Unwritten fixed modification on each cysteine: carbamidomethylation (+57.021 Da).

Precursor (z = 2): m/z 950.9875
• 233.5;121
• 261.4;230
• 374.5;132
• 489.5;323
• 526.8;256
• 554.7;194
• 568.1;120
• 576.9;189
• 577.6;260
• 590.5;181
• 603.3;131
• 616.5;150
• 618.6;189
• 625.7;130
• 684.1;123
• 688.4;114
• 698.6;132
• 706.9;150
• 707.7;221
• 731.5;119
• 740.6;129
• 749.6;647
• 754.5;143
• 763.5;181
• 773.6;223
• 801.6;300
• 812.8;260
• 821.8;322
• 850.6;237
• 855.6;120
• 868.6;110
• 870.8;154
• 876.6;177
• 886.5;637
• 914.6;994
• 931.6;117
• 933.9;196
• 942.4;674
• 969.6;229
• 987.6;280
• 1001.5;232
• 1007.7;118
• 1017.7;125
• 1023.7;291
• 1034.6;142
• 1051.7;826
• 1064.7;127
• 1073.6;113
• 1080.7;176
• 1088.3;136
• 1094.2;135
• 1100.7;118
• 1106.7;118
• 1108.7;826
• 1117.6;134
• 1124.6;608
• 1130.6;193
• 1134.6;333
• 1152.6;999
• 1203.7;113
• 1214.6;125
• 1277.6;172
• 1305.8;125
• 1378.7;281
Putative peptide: SMAARGNLIHTPYLDEL (confidence 0.99)
Modifications: none | Molecular formula: C83H133N23O26S | Error: +4.8 ppm | Cleavages seen: 6 of 16 | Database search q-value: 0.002 | Protein match: Cytochrome b-c1 complex subunit 2, mitochondrial (UQCRC2, A0A6J0U360) | Protein positions: 441-457 | Stretches of unproven order: S1-N7, P12-Y13, L14-L17
Marked peaks:
489.5	y4
688.4	b7
731.5	y6-H2O
749.6	y6
801.6	b8
850.6	y7
914.6	b9
942.4	p-H2O++
969.6	y8-H2O
987.6	y8
1023.7	a10
1034.6	b10-NH3
1051.7	b10
1100.7	y9
1134.6	b11-H2O
1152.6	b11

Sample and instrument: Source species: Pogona vitticeps. The proteins had been digested by trypsin. Data acquired on Orbitrap Fusion Lumos. Fragments were measured at unit resolution, so match them within 0.5 m/z.